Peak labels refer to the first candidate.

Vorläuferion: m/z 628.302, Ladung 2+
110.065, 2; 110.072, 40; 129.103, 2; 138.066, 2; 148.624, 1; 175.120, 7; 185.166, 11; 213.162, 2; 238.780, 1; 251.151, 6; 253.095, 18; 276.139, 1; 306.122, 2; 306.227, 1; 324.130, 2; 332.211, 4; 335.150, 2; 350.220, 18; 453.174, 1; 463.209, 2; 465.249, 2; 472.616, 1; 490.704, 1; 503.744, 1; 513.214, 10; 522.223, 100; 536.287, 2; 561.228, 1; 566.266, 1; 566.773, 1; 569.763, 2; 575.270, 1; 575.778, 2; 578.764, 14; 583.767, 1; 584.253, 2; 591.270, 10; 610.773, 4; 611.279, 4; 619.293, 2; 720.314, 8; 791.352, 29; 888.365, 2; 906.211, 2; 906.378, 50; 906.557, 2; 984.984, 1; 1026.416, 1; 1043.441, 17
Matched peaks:
110.072: H immonium
175.120: y1
185.166: a2
213.162: b2
251.151: int LH
253.095: int HD
324.130: int HDA
332.211: b3-H2O
335.150: y2
350.220: b3
453.174: int HDAQ(+0.98)
463.209: y3
465.249: b4
513.214: y8-H2O^2
522.223: y8^2
536.287: b5
569.763: y9-H2O^2
578.764: y9^2
591.270: y4
619.293: parent-H2O^2
720.314: y5
791.352: y6
888.365: y7-H2O
906.378: y7
1026.416: y8-NH3
1043.441: y8
Peptide call: VLHDAQ(+0.98)QQC(+57.02)R
Estimated confidence: 98%
Modifications: deamidation on Q6 and carbamidomethylation on C9
Calculated monoisotopic mass: 1254.5775 Da
Cleavages seen: 9 of 9
From protein: 2-hydroxyacyl-CoA lyase 2 (ILVBL, A1L0T0)
Residues: 600-609
Organism: Homo sapiens
Measured neutral mass: 1254.589 Da

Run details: The biological material was derived from Homo sapiens. Sample conditions: method: Q Exactive, LC-MS/MS. The proteins were cleaved with trypsin. Fragmentation | HCD.